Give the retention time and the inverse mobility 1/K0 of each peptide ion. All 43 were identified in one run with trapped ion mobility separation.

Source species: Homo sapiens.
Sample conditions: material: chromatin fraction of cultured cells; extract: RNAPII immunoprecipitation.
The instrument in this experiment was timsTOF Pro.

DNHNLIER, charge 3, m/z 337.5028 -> 1/K0 0.665, RT 10.4 min
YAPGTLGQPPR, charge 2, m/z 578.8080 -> 1/K0 0.866, RT 15.3 min
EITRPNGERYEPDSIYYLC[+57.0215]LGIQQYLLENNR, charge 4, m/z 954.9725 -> 1/K0 0.920, RT 42.5 min
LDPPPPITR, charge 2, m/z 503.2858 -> 1/K0 0.837, RT 17.6 min
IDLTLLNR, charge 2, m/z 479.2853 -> 1/K0 0.809, RT 29.7 min
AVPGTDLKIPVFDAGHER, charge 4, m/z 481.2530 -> 1/K0 0.782, RT 27.8 min
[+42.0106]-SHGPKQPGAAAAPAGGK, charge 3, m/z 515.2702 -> 1/K0 0.816, RT 7.0 min
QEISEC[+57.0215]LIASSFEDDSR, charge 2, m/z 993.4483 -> 1/K0 1.113, RT 31.2 min
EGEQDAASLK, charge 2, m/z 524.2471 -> 1/K0 0.809, RT 9.0 min
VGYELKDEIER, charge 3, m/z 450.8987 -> 1/K0 0.754, RT 18.1 min
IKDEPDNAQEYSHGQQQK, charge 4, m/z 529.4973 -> 1/K0 0.763, RT 7.9 min
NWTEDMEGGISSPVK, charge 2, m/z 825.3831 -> 1/K0 1.017, RT 26.7 min
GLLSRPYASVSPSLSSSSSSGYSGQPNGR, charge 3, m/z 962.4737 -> 1/K0 0.997, RT 23.5 min
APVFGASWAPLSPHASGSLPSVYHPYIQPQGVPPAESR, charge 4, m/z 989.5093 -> 1/K0 1.047, RT 34.2 min
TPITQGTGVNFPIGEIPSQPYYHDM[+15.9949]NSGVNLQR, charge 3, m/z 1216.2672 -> 1/K0 1.126, RT 32.8 min
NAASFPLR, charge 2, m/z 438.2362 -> 1/K0 0.761, RT 18.7 min
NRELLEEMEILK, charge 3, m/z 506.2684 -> 1/K0 0.788, RT 30.5 min
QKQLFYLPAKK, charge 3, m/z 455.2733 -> 1/K0 0.763, RT 17.4 min
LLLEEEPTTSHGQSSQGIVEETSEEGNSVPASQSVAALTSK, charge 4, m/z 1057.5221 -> 1/K0 0.991, RT 29.4 min
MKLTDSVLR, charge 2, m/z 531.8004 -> 1/K0 0.860, RT 18.6 min
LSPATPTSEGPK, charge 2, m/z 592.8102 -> 1/K0 0.857, RT 11.5 min
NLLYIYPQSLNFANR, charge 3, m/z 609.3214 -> 1/K0 0.883, RT 38.0 min
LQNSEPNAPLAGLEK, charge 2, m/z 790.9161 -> 1/K0 1.012, RT 22.4 min
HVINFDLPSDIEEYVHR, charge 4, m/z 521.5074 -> 1/K0 0.811, RT 34.7 min
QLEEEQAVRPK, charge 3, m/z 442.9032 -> 1/K0 0.735, RT 9.9 min
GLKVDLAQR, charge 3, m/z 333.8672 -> 1/K0 0.672, RT 15.3 min
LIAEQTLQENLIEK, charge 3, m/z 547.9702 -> 1/K0 0.809, RT 28.4 min
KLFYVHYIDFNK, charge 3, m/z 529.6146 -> 1/K0 0.836, RT 26.4 min
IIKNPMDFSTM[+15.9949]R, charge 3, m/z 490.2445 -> 1/K0 0.737, RT 20.9 min
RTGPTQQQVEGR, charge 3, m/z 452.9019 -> 1/K0 0.713, RT 6.3 min
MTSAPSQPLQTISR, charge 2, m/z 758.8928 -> 1/K0 0.986, RT 19.2 min
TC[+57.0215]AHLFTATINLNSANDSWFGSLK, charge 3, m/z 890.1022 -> 1/K0 0.980, RT 38.3 min
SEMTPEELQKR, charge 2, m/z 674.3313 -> 1/K0 0.924, RT 12.7 min
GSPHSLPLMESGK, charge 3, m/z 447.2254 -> 1/K0 0.750, RT 17.1 min
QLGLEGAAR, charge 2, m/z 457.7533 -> 1/K0 0.786, RT 11.8 min
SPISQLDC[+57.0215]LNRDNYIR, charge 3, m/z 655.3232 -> 1/K0 0.839, RT 26.4 min
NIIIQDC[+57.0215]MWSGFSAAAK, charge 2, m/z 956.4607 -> 1/K0 1.115, RT 36.4 min
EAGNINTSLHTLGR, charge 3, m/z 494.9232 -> 1/K0 0.791, RT 17.1 min
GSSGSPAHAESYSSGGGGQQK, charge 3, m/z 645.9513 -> 1/K0 0.808, RT 6.4 min
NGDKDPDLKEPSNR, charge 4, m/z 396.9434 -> 1/K0 0.741, RT 7.2 min
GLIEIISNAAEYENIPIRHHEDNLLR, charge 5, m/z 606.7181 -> 1/K0 0.850, RT 37.2 min
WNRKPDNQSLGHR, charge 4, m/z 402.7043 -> 1/K0 0.709, RT 6.9 min
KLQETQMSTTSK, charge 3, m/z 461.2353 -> 1/K0 0.709, RT 7.4 min